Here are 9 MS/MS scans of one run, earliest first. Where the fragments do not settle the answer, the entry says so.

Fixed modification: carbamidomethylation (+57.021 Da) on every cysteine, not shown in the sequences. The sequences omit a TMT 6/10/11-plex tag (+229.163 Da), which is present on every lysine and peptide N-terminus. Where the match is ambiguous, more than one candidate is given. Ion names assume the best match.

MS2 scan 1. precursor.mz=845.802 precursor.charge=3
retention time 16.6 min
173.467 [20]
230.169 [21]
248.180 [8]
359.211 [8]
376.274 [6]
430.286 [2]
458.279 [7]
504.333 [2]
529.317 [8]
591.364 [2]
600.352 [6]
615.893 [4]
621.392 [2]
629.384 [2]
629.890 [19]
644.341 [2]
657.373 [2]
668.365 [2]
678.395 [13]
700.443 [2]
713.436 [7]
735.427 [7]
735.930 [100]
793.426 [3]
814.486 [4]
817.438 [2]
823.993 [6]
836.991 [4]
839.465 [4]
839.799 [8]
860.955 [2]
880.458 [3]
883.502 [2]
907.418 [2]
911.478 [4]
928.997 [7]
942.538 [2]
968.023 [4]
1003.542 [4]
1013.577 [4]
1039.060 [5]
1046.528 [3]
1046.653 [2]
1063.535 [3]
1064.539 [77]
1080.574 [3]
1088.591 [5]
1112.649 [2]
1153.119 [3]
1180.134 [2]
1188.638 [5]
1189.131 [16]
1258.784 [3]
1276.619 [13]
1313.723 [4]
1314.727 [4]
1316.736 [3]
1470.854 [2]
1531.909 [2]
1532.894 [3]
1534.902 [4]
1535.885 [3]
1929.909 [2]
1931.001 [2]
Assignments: 376.274 [y(1)+ +K]; 504.333 [y(2)+ +Q]; 591.364 [y(3)+ +S]; 678.395 [y(4)+ +S]; 793.426 [y(5)+ +D]; 880.458 [y(6)+ +S]; 1064.539 [y(8)+ +PS]; 1276.619 [y(10)+ +PD]; 817.438 [y(11)++ +K]; 860.955 [y(12)++ +S]; 911.478 [y(13)++ +T]; 968.023 [y(14)++ +L]; 1003.542 [y(15)++ +A]; 1039.060 [y(16)++ +A]; 1088.591 [y(17)++ +V]; 359.211 [b(1)+ +E]; 458.279 [b(2)+ +V]; 529.317 [b(3)+ +A]; 600.352 [b(4)+ +A]; 713.436 [b(5)+ +L]; 814.486 [b(6)+ +T]; 1258.784 [b(8)+ +SK]; 629.890 [b(8)++]; 1470.854 [b(10)+ +PD]; 735.930 [b(10)++]; 928.997 [b(14)++]; 1046.528 [y(8)-H2O+]; 883.502 [b(7)-H2O+]; 430.286 [a(2)+]; 839.465 [p-H2O+++]; 839.799 [p-NH3+++]; 657.373 [int. SKPD]; 230.169 [whole tag]
Suggested sequence: EVAALTSKPDPSSDSSQK isolated at M+1
Certainty: 99%
Bond coverage: 15 of 17
Species: Chaetomium thermophilum

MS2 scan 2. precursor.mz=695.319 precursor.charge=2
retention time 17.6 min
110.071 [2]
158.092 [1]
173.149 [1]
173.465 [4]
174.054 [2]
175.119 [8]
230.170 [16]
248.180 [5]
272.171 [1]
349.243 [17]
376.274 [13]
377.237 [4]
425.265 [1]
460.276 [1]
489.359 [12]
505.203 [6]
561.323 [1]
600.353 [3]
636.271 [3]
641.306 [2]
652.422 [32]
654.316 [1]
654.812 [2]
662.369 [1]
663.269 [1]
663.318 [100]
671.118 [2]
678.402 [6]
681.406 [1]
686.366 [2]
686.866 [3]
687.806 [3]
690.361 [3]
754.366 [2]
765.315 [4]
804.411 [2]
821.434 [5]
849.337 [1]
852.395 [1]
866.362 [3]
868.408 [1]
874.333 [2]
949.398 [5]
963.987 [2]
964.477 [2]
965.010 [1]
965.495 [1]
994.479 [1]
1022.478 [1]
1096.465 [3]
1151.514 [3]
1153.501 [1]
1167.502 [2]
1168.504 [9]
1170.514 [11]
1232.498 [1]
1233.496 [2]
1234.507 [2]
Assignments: 175.119 [y(1)+ +R]; 636.271 [y(4)+ +NW[Dioxidation]E]; 765.315 [y(5)+ +E]; 866.362 [y(6)+ +T]; 377.237 [b(1)+ +F]; 754.366 [b(4)+ +M[Oxidation]TE]; 868.408 [b(5)+ +N]; 158.092 [y(1)-NH3+]; 505.203 [y(3)-NH3+]; 849.337 [y(6)-NH3+]; 949.398 [y(7)-CH4SO+]; 460.276 [b(2)-CH4SO+]; 561.323 [b(3)-CH4SO+]; 690.361 [b(4)-CH4SO+]; 804.411 [b(5)-CH4SO+]; 1022.478 [b(6)-CH4SO+]; 1151.514 [b(7)-CH4SO+]; 349.243 [a(1)+]; 663.318 [p-CH4SO++]; 230.170 [whole tag]
Suggested sequence: FM[Oxidation]TENW[Dioxidation]ER
Certainty: 75%

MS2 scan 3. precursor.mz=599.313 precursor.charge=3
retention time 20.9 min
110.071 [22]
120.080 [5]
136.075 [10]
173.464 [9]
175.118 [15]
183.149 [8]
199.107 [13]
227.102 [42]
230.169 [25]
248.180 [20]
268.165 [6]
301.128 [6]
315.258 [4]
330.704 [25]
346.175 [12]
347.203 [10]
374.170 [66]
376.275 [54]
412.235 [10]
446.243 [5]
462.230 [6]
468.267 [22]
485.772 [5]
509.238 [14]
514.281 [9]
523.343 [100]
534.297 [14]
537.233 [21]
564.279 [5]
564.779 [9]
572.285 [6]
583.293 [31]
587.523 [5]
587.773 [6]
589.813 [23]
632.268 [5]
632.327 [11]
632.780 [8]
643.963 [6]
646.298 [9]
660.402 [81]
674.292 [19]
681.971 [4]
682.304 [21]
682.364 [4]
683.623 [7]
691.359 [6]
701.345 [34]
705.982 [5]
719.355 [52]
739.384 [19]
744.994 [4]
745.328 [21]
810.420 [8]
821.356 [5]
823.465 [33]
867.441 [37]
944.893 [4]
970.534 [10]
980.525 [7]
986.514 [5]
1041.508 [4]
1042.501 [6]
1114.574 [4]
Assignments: 175.118 [y(1)+ +R]; 468.267 [y(4)+ +GHV]; 583.293 [y(5)+ +N[Deamidated]]; 682.364 [y(6)+ +V]; 739.384 [y(7)+ +G]; 810.420 [y(8)+ +A]; 867.441 [y(9)+ +G]; 980.525 [y(10)+ +L]; 446.243 [b(2)+ +DT]; 632.327 [b(3)+ +W]; 719.355 [b(4)+ +S]; 986.514 [b(7)+ +PLG]; 1114.574 [b(9)+ +AG]; 701.345 [b(4)-H2O+]; 691.359 [a(4)+]; 268.165 [int. PLG]; 110.071 [immonium H]; 230.169 [whole tag]
Suggested sequence: DTWSPLGAGVN[Deamidated]GHVR
Certainty: 99%
Bond coverage: 11 of 14
Species: Chaetomium thermophilum

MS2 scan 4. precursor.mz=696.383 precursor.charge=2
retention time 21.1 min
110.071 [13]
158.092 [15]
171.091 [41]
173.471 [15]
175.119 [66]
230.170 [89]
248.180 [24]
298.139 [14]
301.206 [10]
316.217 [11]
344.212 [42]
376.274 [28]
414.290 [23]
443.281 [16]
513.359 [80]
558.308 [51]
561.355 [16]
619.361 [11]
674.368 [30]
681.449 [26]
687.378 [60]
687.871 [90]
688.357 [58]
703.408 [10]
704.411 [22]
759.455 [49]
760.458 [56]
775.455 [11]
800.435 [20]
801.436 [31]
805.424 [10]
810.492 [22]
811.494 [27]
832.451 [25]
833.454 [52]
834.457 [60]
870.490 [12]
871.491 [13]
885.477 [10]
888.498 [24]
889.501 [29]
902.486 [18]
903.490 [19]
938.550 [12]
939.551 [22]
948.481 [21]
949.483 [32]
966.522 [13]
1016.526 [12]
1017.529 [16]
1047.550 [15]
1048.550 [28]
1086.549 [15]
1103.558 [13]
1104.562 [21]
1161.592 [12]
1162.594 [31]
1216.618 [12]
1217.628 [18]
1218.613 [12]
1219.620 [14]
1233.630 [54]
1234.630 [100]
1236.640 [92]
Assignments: 175.119 [y(1)+ +R]; 703.408 [y(6)+]; 832.451 [y(7)+ +E]; 344.212 [b(1)+ +N]; 443.281 [b(2)+ +V]; 558.308 [b(3)+ +D]; 800.435 [b(5)+ +EL]; 158.092 [y(1)-NH3+]; 316.217 [a(1)+]; 230.170 [whole tag]; 704.411 [y(6)+ M+1]; 801.436 [b(5)+ M+1]; 833.454 [y(7)+ M+1]; 834.457 [y(7)+ M+2]
Suggested sequence: NVDELTNSLR isolated at M+2
Certainty: 85%
Bond coverage: 6 of 9
Species: Chaetomium thermophilum

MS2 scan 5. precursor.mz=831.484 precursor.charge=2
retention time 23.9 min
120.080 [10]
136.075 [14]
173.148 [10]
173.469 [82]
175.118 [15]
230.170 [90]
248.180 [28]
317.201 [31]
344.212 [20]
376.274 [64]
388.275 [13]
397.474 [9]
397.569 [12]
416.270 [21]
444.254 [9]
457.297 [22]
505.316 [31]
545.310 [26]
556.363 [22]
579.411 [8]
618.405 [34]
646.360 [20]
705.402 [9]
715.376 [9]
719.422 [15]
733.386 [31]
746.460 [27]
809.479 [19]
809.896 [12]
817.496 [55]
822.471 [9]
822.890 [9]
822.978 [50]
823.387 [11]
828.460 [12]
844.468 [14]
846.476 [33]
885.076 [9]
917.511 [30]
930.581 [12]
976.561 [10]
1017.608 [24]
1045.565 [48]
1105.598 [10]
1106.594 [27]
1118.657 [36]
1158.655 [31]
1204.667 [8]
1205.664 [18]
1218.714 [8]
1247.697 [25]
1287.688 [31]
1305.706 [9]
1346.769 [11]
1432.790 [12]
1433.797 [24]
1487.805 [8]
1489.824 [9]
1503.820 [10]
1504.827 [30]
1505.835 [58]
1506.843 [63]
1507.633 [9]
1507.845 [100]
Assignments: 175.118 [y(1)+ +R]; 444.254 [y(4)+ +PTA]; 1105.598 [y(10)+]; 1204.667 [y(11)+ +V]; 344.212 [b(1)+ +N]; 457.297 [b(2)+ +L]; 556.363 [b(3)+ +V]; 719.422 [b(4)+ +Y]; 976.561 [b(7)+ +VTG]; 822.471 [p-NH3++]; 136.075 [immonium Y]; 230.170 [whole tag]; 822.978 [p-NH3++ M+1]; 1106.594 [y(10)+ M+1]; 1205.664 [y(11)+ M+1]
Suggested sequence: NLVYVTGLQPTAR isolated at M+1
Certainty: 85%
Bond coverage: 7 of 12
Species: Chaetomium thermophilum

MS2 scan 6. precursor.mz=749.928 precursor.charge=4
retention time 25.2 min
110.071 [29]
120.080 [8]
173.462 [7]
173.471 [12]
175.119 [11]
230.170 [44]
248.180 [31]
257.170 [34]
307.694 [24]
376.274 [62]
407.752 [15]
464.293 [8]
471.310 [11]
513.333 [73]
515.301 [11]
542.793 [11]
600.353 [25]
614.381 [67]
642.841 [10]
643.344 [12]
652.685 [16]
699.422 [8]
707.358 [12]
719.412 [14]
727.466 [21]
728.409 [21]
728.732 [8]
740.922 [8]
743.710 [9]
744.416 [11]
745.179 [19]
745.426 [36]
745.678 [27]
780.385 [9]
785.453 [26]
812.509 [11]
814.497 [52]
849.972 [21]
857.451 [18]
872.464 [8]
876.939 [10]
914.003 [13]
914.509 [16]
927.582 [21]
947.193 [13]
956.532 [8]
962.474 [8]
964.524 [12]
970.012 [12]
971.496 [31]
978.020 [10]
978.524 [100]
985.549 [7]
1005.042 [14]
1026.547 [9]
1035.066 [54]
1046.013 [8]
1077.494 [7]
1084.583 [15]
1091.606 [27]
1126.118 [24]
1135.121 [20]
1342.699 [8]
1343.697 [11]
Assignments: 376.274 [y(1)+ +K]; 513.333 [y(2)+ +H]; 257.170 [y(2)++]; 614.381 [y(3)+ +T]; 307.694 [y(3)++]; 727.466 [y(4)+ +L]; 814.497 [y(5)+ +S]; 407.752 [y(5)++]; 927.582 [y(6)+ +I]; 464.293 [y(6)++]; 471.310 [b(2)+ +QL]; 600.353 [b(3)+ +E]; 728.409 [b(4)+ +Q]; 857.451 [b(5)+ +E]; 971.496 [b(6)+ +N]; 1084.583 [b(7)+ +L]; 785.453 [b(9)++ +QK]; 849.972 [b(10)++ +E]; 914.003 [b(11)++ +Q]; 978.524 [b(12)++ +E]; 1035.066 [b(13)++ +I]; 1091.606 [b(14)++ +I]; 1135.121 [b(15)++ +S]; 970.012 [b(12)-NH3++]; 1026.547 [b(13)-NH3++]; 1126.118 [b(15)-H2O++]; 745.179 [p-H2O++++]; 745.426 [p-NH3++++]; 110.071 [immonium H]; 230.170 [whole tag]; 745.678 [p-NH3++++ M+1]; 914.509 [b(11)++ M+1]
Suggested sequence: QLEQENLQKEQEIISLTHK isolated at M+1
Certainty: 99%
Bond coverage: 16 of 18
Species: Chaetomium thermophilum

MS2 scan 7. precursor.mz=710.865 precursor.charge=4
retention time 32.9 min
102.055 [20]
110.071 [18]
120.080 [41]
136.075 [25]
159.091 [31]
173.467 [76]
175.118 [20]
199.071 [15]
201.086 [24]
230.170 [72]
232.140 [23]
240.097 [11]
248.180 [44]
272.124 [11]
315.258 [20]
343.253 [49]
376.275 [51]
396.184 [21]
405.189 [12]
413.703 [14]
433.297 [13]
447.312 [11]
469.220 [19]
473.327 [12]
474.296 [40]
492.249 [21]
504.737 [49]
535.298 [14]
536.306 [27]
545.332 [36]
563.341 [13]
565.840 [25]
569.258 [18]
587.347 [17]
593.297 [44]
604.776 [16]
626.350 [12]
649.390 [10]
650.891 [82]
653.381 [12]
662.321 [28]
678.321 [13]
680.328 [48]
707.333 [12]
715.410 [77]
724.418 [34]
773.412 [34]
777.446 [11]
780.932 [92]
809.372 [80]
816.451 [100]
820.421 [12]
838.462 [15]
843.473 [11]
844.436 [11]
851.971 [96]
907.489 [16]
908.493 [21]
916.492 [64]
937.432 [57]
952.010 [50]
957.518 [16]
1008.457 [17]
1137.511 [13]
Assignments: 175.118 [y(1)+ +R]; 232.140 [y(2)+ +G]; 587.347 [y(5)+ +IIE]; 773.412 [y(7)+ +GE]; 565.840 [y(8)++ +K]; 650.891 [y(10)++ +GL]; 715.410 [y(11)++ +E]; 780.932 [y(12)++ +M]; 816.451 [y(13)++ +A]; 851.971 [y(14)++ +A]; 916.492 [y(15)++ +E]; 952.010 [y(16)++ +A]; 492.249 [b(2)+ +MM]; 593.297 [b(3)+ +T]; 680.328 [b(4)+ +S]; 809.372 [b(5)+ +E]; 937.432 [b(6)+ +Q]; 1008.457 [b(7)+ +A]; 1137.511 [b(8)+ +E]; 907.489 [y(15)-H2O++]; 662.321 [b(4)-H2O+]; 201.086 [int. AE]; 272.124 [int. AEA]; 102.055 [immonium E]; 230.170 [whole tag]
Suggested sequence: MMTSEQAEAAMEGLKGEIIEGR isolated at M+1
Certainty: 99%
Bond coverage: 16 of 21
Species: Chaetomium thermophilum

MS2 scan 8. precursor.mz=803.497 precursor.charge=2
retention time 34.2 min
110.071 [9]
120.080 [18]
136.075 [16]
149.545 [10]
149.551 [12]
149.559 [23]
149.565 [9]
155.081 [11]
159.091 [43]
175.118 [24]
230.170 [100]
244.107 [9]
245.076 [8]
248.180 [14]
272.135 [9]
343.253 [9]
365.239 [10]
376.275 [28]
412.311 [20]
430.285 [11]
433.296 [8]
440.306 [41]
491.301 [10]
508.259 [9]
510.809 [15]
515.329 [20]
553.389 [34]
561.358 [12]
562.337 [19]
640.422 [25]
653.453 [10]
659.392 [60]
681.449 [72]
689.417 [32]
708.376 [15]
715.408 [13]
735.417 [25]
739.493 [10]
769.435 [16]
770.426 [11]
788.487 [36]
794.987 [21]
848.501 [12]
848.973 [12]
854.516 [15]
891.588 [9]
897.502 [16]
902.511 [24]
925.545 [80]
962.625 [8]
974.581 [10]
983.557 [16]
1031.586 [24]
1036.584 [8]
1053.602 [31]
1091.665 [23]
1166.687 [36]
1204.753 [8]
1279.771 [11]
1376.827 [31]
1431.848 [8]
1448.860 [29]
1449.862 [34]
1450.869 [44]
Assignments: 175.118 [y(1)+ +R]; 515.329 [y(4)+ +LIN]; 715.408 [y(6)+ +AE]; 925.545 [y(8)+ +PL]; 1053.602 [y(9)+ +Q]; 1166.687 [y(10)+ +L]; 1279.771 [y(11)+ +I]; 440.306 [b(2)+ +PI]; 553.389 [b(3)+ +L]; 681.449 [b(4)+ +Q]; 891.588 [b(6)+ +PL]; 962.625 [b(7)+ +A]; 1091.665 [b(8)+ +E]; 1204.753 [b(9)+ +L]; 272.135 [y(2)-NH3+]; 1036.584 [y(9)-NH3+]; 412.311 [a(2)+]; 653.453 [a(4)+]; 794.987 [p-NH3++]; 230.170 [whole tag]
Suggested sequence: PILQPLAELINR
Certainty: 99%
Bond coverage: 9 of 11
Species: Chaetomium thermophilum

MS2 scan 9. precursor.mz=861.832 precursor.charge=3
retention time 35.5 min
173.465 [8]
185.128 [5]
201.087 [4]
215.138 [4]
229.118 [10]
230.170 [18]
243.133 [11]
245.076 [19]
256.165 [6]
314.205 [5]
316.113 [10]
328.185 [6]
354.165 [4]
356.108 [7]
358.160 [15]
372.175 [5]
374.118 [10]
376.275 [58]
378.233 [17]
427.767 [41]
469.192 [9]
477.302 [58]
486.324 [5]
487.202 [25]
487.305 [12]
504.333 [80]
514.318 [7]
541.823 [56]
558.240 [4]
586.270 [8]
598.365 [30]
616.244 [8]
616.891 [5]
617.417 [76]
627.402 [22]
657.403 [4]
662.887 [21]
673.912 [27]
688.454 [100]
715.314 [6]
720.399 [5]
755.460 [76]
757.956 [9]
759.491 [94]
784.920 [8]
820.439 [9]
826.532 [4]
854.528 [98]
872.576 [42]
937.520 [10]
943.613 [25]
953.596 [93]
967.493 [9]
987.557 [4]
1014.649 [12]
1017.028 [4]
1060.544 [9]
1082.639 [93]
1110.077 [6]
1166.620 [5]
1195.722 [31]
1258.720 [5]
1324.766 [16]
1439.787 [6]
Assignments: 376.275 [y(1)+ +K]; 504.333 [y(2)+ +Q]; 617.417 [y(3)+ +L]; 688.454 [y(4)+ +A]; 759.491 [y(5)+ +A]; 872.576 [y(6)+ +L]; 943.613 [y(7)+ +A]; 1014.649 [y(8)+ +A]; 1258.720 [y(10)+ +DE]; 514.318 [b(3)+ +LNG]; 627.402 [b(4)+ +L]; 755.460 [b(5)+ +Q]; 854.528 [b(6)+ +V]; 953.596 [b(7)+ +V]; 1082.639 [b(8)+ +E]; 1195.722 [b(9)+ +L]; 1324.766 [b(10)+ +E]; 1439.787 [b(11)+ +D]; 487.305 [y(2)-NH3+]; 486.324 [a(3)+]; 826.532 [a(6)+]; 185.128 [int. AL]; 201.087 [int. EA]; 215.138 [int. EL-CO]; 229.118 [int. VE]; 243.133 [int. EL]; 245.076 [int. ED]; 256.165 [int. AAL]; 316.113 [int. DEA]; 328.185 [int. VVE]; 354.165 [int. ELE-H2O]; 356.108 [int. EDE-H2O]; 358.160 [int. LED]; 372.175 [int. ELE]; 374.118 [int. EDE]; 487.202 [int. ELED]; 230.170 [whole tag]
Suggested sequence: LNGLQVVELEDEAALAALQK isolated at M+1
Certainty: 99%
Bond coverage: 17 of 19
Species: Chaetomium thermophilum

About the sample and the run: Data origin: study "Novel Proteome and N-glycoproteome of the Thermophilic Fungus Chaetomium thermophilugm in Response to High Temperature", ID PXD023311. Sample species: Thermochaetoides thermophila. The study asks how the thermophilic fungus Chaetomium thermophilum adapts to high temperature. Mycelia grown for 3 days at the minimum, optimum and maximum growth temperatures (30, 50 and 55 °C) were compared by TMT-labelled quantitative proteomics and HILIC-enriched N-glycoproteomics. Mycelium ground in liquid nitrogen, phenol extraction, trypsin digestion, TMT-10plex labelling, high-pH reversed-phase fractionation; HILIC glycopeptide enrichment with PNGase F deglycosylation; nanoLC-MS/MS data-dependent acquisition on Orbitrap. Sample conditions: strain: CGMCC 3.17990; material: mycelium; medium: CCM medium; time: 3 days growth; temperature: 30, 50 and 55 °C mixed in one TMT set; fraction: 17. The enzyme used for digestion was trypsin. MS instrument: Q Exactive Plus | fragmentation: HCD.